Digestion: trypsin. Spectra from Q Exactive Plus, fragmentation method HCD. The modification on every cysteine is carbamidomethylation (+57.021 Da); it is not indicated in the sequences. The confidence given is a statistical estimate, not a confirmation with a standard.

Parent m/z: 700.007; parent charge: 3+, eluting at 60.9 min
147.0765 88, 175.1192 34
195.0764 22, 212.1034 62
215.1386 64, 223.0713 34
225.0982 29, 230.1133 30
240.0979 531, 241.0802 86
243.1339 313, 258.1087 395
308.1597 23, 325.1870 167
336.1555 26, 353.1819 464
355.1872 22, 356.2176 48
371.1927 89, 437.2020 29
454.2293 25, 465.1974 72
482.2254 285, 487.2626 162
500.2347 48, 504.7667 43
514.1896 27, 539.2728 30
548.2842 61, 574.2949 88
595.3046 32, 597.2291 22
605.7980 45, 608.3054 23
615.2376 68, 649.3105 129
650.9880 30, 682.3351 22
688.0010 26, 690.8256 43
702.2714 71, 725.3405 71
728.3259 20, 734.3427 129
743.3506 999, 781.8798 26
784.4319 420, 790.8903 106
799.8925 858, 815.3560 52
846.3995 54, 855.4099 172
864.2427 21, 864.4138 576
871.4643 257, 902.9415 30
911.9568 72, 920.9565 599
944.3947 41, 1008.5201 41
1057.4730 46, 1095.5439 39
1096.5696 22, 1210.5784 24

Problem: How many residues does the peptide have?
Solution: Residue count: 19.

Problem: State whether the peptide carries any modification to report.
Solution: None.

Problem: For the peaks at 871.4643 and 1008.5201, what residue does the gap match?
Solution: They sit 137.0558 apart, and that matches histidine (H) (residue mass 137.0589).

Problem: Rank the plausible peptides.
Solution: EQLELSTSDSHSPLSPQSR (0.99)

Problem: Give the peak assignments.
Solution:
- 175.12: y1
- 215.14: int(LE-CO)
- 225.10: int(SH)
- 230.11: a2
- 240.10: b2-H2O
- 241.08: b2-NH3
- 243.13: int(LE)
- 258.11: b2
- 353.18: b3-H2O
- 356.22: int(LEL)
- 371.19: b3
- 482.23: b4-H2O
- 487.26: y4
- 500.23: b4
- 504.77: y9^2
- 539.27: y10-H2O^2
- 548.28: y10^2
- 574.29: y5
- 595.30: b5-H2O
- 605.80: y11^2
- 649.31: y12^2
- 682.34: b6-H2O
- 690.83: y13-H2O^2
- 734.34: y14-H2O^2
- 743.35: y14^2
- 784.43: y7
- 790.89: y15-H2O^2
- 799.89: y15^2
- 846.40: b16-NH3^2
- 855.41: y16-H2O^2
- 864.41: y16^2
- 871.46: y8
- 911.96: y17-H2O^2
- 920.96: y17^2
- 1008.52: y9
- 1210.58: y11

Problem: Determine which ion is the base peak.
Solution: The ion at m/z 743.3506 is y14^2, corresponding to the last 14 residues (STSDSHSPLSPQSR), charge 2+.

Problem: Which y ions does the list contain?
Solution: y1, y4, y5, y7, y8, y9, y10, y11, y12, y14, y15, y16 and y17.

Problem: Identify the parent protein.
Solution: Basement membrane-specific heparan sulfate proteoglycan core protein (WBGene00099475, A0A8R1YA67, Pristionchus pacificus), residues 1668 to 1686.